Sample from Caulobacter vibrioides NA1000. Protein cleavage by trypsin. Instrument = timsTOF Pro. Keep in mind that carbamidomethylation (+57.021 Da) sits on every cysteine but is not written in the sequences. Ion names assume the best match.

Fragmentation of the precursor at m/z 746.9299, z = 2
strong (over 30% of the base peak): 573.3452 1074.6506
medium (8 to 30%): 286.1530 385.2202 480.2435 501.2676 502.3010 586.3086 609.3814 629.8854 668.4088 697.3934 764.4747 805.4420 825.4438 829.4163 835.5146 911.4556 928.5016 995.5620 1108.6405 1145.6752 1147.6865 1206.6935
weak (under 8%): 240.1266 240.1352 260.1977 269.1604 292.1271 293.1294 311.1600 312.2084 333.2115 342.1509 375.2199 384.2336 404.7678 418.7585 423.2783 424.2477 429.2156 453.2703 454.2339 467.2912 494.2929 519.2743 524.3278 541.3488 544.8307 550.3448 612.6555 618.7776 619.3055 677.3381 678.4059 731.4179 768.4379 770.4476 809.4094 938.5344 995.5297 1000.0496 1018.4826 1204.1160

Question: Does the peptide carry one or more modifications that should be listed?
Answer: None to report.

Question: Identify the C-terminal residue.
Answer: It is lysine (K).

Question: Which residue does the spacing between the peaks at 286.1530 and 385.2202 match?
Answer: The gap comes to 99.0672. The residue that fits is valine (V), residue mass 99.0684.

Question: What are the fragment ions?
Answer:
b2 286.1530
b3 385.2202
internal PVPAD 480.2435
y5 501.2676
b6 668.4088
y7 697.3934
y8 768.4379
y9 825.4438
y10 938.5344
y11 995.5620
y12 1108.6405

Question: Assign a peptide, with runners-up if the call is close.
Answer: VWVLGIGAPVPADAK
How sure: 99%
Other candidates: n/a

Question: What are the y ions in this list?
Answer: y5, y7, y8, y9, y10, y11 and y12.

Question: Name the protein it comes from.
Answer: GumN superfamily protein (CCNA_00734, A0A0H3C655), residues 52 to 66.

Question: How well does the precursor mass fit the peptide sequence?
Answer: +0.2 ppm, based on a calculated m/z of 746.9298.